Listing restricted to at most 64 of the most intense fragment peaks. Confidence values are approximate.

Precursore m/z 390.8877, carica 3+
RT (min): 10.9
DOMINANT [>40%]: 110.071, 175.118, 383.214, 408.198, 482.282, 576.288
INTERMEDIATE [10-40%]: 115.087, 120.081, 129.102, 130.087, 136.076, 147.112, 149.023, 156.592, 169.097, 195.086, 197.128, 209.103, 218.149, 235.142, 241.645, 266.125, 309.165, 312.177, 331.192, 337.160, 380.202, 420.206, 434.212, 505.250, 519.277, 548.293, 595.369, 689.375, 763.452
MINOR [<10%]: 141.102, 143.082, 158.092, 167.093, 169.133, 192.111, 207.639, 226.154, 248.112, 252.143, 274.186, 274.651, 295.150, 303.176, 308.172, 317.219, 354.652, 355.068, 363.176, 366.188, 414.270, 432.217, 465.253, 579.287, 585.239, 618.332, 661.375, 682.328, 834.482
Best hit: AAGHAPAIVAHR
Chance of being right: 99%
PTMs: none | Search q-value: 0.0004
Fragment ions: 175.118: y1 | 312.177: y2 | 156.592: y2^2 | 383.214: y3 | 192.111: y3^2 | 482.282: y4 | 241.645: y4^2 | 595.369: y5 | 763.452: y7 | 143.082: b2 | 337.160: b4 | 408.198: b5 | 505.250: b6 | 576.288: b7 | 689.375: b8 | 158.092: y1-NH3 | 295.150: y2-NH3 | 366.188: y3-NH3 | 465.253: y4-NH3 | 115.087: a2 | 309.165: a4 | 380.202: a5 | 548.293: a7 | 661.375: a8 | 141.102: AP-CO internal | 167.093: GH-CO internal | 169.097: AP internal | 195.086: GH internal | 209.103: HA internal | 266.125: AGH internal | 308.172: VAH internal | 363.176: GHAP internal | 110.071: imm H

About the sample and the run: For digestion, trypsin was used. MS instrument: Q Exactive | fragmentation: HCD.